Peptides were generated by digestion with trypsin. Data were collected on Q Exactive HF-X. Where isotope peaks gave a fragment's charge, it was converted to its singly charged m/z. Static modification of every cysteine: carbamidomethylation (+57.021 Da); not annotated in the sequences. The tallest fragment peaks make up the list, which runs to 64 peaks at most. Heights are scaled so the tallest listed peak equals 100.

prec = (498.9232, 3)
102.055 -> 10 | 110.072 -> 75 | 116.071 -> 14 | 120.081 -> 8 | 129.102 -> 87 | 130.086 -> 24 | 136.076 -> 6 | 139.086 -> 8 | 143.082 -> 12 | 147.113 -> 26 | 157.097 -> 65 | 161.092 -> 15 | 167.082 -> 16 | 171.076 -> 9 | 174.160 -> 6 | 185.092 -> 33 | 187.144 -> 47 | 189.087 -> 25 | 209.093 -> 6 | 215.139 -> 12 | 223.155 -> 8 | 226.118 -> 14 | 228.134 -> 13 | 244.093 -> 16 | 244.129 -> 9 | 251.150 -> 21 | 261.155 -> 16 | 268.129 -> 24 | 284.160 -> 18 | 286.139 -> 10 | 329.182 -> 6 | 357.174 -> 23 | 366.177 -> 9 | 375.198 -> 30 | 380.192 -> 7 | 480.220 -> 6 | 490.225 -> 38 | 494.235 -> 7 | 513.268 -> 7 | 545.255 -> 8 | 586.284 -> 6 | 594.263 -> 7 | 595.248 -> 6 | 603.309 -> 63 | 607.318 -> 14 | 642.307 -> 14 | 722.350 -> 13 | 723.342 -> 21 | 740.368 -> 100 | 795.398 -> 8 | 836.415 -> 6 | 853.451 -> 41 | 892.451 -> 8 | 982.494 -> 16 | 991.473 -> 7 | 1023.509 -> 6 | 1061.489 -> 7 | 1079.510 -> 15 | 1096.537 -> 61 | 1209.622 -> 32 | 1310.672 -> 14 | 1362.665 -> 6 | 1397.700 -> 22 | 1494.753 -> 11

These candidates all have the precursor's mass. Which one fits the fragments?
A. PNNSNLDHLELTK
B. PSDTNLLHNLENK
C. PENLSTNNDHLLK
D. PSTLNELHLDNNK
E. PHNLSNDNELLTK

Select D (PSTLNELHLDNNK). How many b and y ions does each candidate match? 2 for A, 5 for B, 5 for C, 17 for D and 2 for E.

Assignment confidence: almost certain, 99%
Fragment ions: Imm-E (102.055), Imm-H (110.072), y1-H2O (129.102), y1-NH3 (130.086), y1 (147.113), a2 (157.097), int ST-CO (161.092), b2-H2O (167.082), int ST-H2O (171.076), b2 (185.092), int TL-CO (187.144), int ST (189.087), int TL (215.139), int LH-CO (223.155), int LN (228.134), int NE (244.093), y2-NH3 (244.129), int LH (251.150), y2 (261.155), b3-H2O (268.129), b3 (286.139), int TLN (329.182), int LNE (357.174), int HLD (366.177), y3 (375.198), int ELH (380.192), int HLDN (480.220), y4 (490.225), int NELH (494.235), b5 (513.268), y5-NH3 (586.284), y5 (603.309), b6 (642.307), y6-H2O (722.350), y6-NH3 (723.342), y6 (740.368), y7 (853.451), b8 (892.451), y8 (982.494), y9-NH3 (1079.510), y9 (1096.537), y10 (1209.622), y11 (1310.672), y12 (1397.700), parent (1494.753)